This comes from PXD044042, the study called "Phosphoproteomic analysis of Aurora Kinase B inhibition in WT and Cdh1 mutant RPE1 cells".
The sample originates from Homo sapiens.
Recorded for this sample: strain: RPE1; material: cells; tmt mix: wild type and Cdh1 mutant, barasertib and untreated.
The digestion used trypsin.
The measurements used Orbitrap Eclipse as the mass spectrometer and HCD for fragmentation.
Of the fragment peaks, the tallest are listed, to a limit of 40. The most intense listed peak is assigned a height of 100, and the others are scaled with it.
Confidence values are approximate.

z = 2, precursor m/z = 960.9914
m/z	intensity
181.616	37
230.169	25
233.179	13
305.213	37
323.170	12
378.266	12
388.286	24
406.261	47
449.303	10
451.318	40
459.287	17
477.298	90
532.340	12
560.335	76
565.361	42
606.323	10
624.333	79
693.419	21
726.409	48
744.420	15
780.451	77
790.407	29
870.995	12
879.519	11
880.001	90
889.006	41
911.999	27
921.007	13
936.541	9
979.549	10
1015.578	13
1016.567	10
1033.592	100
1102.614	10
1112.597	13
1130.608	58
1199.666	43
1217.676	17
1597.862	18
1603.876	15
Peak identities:
ion	m/z
y1 +K[TMTpro]	451.318
y2 +N	565.361
y3 +Q	693.419
y4 +S	780.451
y5 +V	879.519
y6 +G	936.541
y7 +P	1033.592
b1 +[TMTpro]-T	406.261
b2 +A	477.298
b3 +M[Oxidation]	624.333
y7-18	1015.578
y7-17	1016.567
y8-98	1102.614
y9-98	1199.666
b2-18	459.287
b3-64	560.335
b3-18	606.323
b5-98	790.407
a1	378.266
a2	449.303
prec-98^2	911.999
cleaved tag	305.213
Peptide call: [TMTpro]-TAM[Oxidation]PS[Phospho]PGVSQNK[TMTpro]
Confidence in the match: 0.99
Modified residues: a TMTpro tag on the N-terminus, oxidation on M3, phosphorylation on S5 and a TMTpro tag on K12
Chemical formula: C66[13C]14H136N17[15N]4O28PS
Calculated monoisotopic mass: 1919.9673 Da
Precursor mass error: +0.5 ppm
Protein: B-cell CLL/lymphoma 9-like protein (BCL9L, Q86UU0)
Protein positions: 1013-1024
Species: Homo sapiens
Neutral mass: 1919.968 Da